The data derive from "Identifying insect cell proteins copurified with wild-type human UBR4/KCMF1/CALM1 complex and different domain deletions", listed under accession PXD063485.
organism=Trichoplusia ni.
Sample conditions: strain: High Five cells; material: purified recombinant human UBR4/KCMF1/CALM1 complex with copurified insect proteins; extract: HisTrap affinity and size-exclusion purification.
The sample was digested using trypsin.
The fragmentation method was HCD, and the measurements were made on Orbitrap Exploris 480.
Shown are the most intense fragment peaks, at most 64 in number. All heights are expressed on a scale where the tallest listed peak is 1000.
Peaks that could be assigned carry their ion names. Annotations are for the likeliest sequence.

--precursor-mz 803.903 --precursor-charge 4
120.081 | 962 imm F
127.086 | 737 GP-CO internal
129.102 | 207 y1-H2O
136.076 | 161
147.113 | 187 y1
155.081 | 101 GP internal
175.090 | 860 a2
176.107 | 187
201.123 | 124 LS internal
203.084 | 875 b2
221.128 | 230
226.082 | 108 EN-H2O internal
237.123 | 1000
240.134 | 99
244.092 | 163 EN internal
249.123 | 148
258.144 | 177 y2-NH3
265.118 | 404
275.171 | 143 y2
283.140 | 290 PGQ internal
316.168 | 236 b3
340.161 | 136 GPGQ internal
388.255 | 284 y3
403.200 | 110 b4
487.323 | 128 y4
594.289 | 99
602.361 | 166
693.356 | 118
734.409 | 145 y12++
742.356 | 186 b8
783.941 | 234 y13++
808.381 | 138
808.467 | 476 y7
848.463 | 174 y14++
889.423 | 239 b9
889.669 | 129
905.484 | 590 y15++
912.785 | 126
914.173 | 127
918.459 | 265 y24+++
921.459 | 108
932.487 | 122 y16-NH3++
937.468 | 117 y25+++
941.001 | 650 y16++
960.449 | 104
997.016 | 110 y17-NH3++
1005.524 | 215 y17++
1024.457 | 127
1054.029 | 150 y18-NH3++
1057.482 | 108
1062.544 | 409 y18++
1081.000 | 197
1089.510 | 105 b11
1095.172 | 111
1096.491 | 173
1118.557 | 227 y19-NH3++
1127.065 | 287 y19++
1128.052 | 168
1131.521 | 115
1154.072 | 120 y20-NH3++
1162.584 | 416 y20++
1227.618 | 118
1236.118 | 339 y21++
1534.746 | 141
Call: AMLSGPGQFAENEANEVNFREIPSHVLQK, probability 99%
Calculated mass: 3211.5720 Da | From protein: Elongin-C (LOC113494207, A0A7E5VIX7) | Residues: 87-115 | Measured neutral mass: 3211.583 Da